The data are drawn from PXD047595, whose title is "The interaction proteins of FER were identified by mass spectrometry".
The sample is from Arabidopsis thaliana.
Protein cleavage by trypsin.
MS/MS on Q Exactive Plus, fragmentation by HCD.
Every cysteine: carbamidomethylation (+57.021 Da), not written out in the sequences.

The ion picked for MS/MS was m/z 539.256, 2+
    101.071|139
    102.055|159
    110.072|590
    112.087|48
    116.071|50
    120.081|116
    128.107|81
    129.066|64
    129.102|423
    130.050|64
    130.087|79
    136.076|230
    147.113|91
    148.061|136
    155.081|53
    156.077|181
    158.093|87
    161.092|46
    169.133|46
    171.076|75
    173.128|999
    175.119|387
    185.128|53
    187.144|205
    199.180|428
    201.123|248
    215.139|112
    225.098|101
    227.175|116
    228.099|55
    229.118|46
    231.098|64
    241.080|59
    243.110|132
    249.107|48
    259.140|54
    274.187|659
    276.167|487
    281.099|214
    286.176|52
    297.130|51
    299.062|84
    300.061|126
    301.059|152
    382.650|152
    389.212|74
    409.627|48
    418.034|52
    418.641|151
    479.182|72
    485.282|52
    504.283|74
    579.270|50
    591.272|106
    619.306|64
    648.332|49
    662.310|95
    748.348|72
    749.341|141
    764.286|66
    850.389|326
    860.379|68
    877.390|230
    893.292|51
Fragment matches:
175.119 → y_1 +R
276.167 → y_2 +T
504.283 → y_4 +LD
619.306 → y_5 +D
748.348 → y_6 +E
877.390 → y_7 +E
201.123 → b_2 +TV
158.093 → y_1-NH3
259.140 → y_2-NH3
173.128 → a_2
102.055 → imm E
112.087 → imm R-NH3
Top candidate: TVEEDLDTR [0.99]
Modifications: none | Formula: C43H72N12O20 | Matched intensity: 30% | Specificity: one end was not made by the enzyme